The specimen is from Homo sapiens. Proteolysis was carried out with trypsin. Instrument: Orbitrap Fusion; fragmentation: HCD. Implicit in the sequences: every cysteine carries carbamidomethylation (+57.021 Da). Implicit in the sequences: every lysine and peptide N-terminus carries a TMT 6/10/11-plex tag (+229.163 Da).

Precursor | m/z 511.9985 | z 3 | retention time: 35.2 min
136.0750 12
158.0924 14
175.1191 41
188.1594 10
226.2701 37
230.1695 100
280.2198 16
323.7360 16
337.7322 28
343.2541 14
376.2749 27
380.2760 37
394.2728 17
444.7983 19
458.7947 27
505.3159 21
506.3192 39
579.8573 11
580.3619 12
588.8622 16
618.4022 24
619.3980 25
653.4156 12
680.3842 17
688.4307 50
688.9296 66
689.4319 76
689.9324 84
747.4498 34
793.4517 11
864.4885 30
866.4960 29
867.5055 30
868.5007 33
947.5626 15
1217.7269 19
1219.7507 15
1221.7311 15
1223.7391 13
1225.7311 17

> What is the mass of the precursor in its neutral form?
Neutral mass = 3 × (m/z − 1.00728) = 1532.974 Da.

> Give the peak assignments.
376.2749 y1, 505.3159 y2, 618.4022 y3, 747.4498 y4, 947.5626 y6, 337.7322 b2²⁺, 394.2728 b3²⁺, 458.7947 b4²⁺, 579.8573 b6²⁺, 506.3192 precursor-NH3³⁺, 230.1695 cleaved tag, 580.3619 b6²⁺+i

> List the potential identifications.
{"KSIELEK": "85%", "IKSELEK": "10%"}
The evidence is split between these peptides.

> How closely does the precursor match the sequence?
Computed m/z 511.9988, giving -0.6 ppm error.

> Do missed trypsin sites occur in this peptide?
1 (after K1).